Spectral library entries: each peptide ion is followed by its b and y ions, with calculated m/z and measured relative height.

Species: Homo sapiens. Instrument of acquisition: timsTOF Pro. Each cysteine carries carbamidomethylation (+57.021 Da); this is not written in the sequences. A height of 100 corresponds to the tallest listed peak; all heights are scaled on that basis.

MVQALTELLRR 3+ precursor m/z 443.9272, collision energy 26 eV
359.175 35 b3+
394.243 39 y6++
430.212 31 b4+
444.304 47 y3+
450.785 62 y7++
486.303 32 y8++
550.333 48 y9++
599.867 100 y10++
971.600 25 y8+

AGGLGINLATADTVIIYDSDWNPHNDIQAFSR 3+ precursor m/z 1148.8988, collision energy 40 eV
356.193 83 b5+
469.277 63 b6+
583.320 83 b7+
592.794 62 y10++
696.404 52 b8+
721.399 38 y6+
767.441 100 b9+
868.489 74 b10+
901.398 51 y15++
939.526 62 b11+
950.469 39 y8+
1039.472 58 y17++
1087.528 86 y9+
1155.600 66 b13+
1339.628 43 y23++
1488.710 45 y26++

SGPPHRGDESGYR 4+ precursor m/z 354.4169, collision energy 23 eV
338.182 77 y2+
395.204 54 y3+
470.218 13 y8++
587.273 100 y10++
611.278 93 y5+
726.305 82 y6+

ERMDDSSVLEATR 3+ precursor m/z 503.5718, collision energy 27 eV
276.167 21 y2+
347.204 41 y3+
411.158 22 b7++
417.191 19 b3+
476.246 100 y4+
532.218 61 b4+
589.330 42 y5+
647.245 20 b5+
667.798 12 b12++
688.399 20 y6+
734.277 14 b6+
775.431 26 y7+
821.309 50 b7+
920.378 16 b8+
1033.462 14 b9+

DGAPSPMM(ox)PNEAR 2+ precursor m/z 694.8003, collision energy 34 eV
246.156 60 y2+
341.146 51 b4+
428.178 100 b5+
525.230 75 b6+
586.294 36 y5+
961.423 30 y8+
1048.455 46 y9+

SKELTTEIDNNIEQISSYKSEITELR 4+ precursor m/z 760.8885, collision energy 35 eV
288.203 47 y2+
345.177 33 b3+
395.203 31 b7++
417.246 36 y3+
451.745 37 b8++
458.261 39 b4+
509.259 32 b9++
518.293 31 y4+
559.309 38 b5+
613.325 44 y10++
623.302 29 b11++
631.377 25 y5+
656.841 82 y11++
660.356 33 b6+
713.383 4 y12++
760.420 4 y6+
777.412 31 y13++
789.399 36 b7+
808.394 24 b14++
841.933 100 y14++
847.452 29 y7+
898.475 30 y15++
902.483 4 b8+
955.497 27 y16++
975.547 19 y8+
1012.518 36 y17++
1017.510 21 b9+
1033.500 12 b18++
1070.032 24 y18++
1126.574 19 y19++
1131.553 9 b10+
1138.610 8 y9+
1225.642 19 y10+
1245.596 15 b11+

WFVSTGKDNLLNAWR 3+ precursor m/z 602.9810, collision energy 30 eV
334.155 34 b2+
361.198 31 y2+
432.235 24 y3+
433.223 21 b3+
501.262 13 y8++
518.248 21 b9++
546.278 100 y4+
565.309 12 y9++
593.820 90 y10++
644.344 23 y11++
659.362 34 y5+
687.860 50 y12++
688.354 84 b12++
737.394 84 y13++
772.446 39 y6+
810.928 49 y14++
816.912 21 b14++
886.489 24 y7+
1001.516 11 y8+
1148.573 25 b10+
1186.633 20 y10+
1287.680 10 y11+
1446.738 22 b13+

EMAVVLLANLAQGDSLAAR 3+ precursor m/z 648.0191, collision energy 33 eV
261.090 39 b2+
332.127 56 b3+
409.212 42 y8++
430.277 78 y4+
431.196 91 b4+
444.730 35 y9++
501.272 57 y10++
517.309 66 y5+
530.264 45 b5+
558.294 39 y11++
632.336 65 y6+
643.348 45 b6+
689.358 26 y7+
756.431 37 y15++
756.432 50 b7+
817.416 100 y8+
827.470 54 b8+
888.453 72 y9+
941.512 31 b9+
1001.537 40 y10+
1115.580 45 y11+

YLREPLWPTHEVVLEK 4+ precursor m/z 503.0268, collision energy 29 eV
276.155 28 y2+
277.155 27 b2+
330.179 58 b5++
389.239 27 y3+
427.243 88 y7++
433.256 56 b3+
477.766 48 y8++
479.761 32 b7++
488.308 23 y4+
526.293 58 y9++
562.298 64 b4+
587.376 24 y5+
619.332 48 y10++
659.351 41 b5+
716.419 37 y6+
761.396 57 b12++
772.435 100 b6+
853.478 35 y7+
954.525 18 y8+
958.515 27 b7+
1051.578 11 y9+
1237.658 7 y10+

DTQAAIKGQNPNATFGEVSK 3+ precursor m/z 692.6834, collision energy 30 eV
345.140 100 b3+
416.178 43 b4+
487.215 45 b5+
514.262 32 b10++
519.277 22 y5+
666.346 26 y6+
738.876 37 y14++
767.393 17 y7+
795.418 53 y15++
866.455 42 y17++
913.474 32 b9+
952.473 12 y9+
1027.517 28 b10+
1163.569 20 y11+

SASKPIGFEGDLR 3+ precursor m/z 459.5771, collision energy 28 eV
288.203 100 y2+
368.685 30 y6++
394.719 7 b8++
397.196 25 y7++
453.738 37 y8++
460.251 22 y4+
471.256 11 b5+
502.264 47 y9++
589.294 32 y5+
645.346 23 y12++
736.362 25 y6+
793.384 38 y7+
906.468 32 y8+
1003.521 60 y9+

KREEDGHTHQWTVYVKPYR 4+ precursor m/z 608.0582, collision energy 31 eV
331.703 35 y5++
413.235 62 y6++
426.702 51 b7++
435.235 100 y3+
462.769 38 y7++
477.225 59 b8++
543.289 16 b4+
545.755 32 b9++
563.330 66 y4+
606.332 33 y9++
609.784 56 b10++
658.315 28 b5+
662.398 71 y5+
702.824 32 b11++
715.337 34 b6+
738.891 35 y11++
753.348 35 b12++
802.882 35 b13++
825.462 72 y6+
852.396 24 b7+
884.414 45 b14++
924.530 49 y7+
933.948 37 b15++
953.444 24 b8+
1025.578 18 y8+

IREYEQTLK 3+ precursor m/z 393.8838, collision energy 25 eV
260.197 66 y2+
361.245 100 y3+
399.235 79 b3+
489.303 77 y4+
533.780 85 y8++
562.298 82 b4+
618.346 22 y5+
691.341 50 b5+